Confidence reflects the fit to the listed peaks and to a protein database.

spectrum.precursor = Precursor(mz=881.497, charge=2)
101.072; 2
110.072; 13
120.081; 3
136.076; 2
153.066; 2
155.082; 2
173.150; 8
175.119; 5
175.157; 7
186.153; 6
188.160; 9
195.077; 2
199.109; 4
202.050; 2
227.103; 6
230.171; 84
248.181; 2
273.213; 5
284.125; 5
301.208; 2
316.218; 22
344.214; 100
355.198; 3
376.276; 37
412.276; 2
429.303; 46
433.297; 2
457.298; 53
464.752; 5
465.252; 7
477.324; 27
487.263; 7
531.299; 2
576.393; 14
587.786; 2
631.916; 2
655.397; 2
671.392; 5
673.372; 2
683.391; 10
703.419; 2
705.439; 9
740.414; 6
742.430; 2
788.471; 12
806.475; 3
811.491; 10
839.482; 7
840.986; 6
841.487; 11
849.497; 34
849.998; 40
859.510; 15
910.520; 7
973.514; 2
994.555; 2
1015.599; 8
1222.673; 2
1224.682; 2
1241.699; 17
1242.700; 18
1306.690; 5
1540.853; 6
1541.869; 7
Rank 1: (+229.16)-NLPEGVAM(+15.99)EVTK(+229.16) 99%
Modifications: a TMT 6/10/11-plex tag on the N-terminus, oxidation on M8 and a TMT 6/10/11-plex tag on K12
Formula: C71[13C]8H134N16[15N]2O24S
Monoisotopic mass: 1760.9748 Da
Share of listed intensity explained: 79%
Backbone bonds with an ion: 10 of 11
Protein's organism: Mus musculus
Stretches of unproven order: P3-E4
Explained peaks: 376.276: y1, 477.324: y2, 576.393: y3, 705.439: y4, 344.214: b1, 457.298: b2, 683.391: b4, 740.414: b5, 839.482: b6, 910.520: b7, 788.471: y5-CH4SO, 859.510: y6-CH4SO, 1015.599: y8-CH4SO, 531.299: y8-H2O^2+, 1241.699: y10-CH4SO, 316.218: a1, 429.303: a2, 655.397: a4, 811.491: a6, 849.497: prec-CH4SO^2+, 199.109: internal PE-CO, 227.103: internal PE, 284.125: internal PEG, 230.171: intact tag, 849.998: prec-CH4SO^2+ 13C, 1242.700: y10-CH4SO 13C

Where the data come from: The specimen is from Mus musculus. The sample: strain: C57BL/6 background; material: tibialis anterior muscle; health: mixed: healthy and Duchenne muscular dystrophy models; multiplexed genotypes: wild type, mdx, mdx52 (3 mice each); fraction: IEF fraction 49. Digestion enzyme: trypsin. Instrument and fragmentation method: Q Exactive, HCD.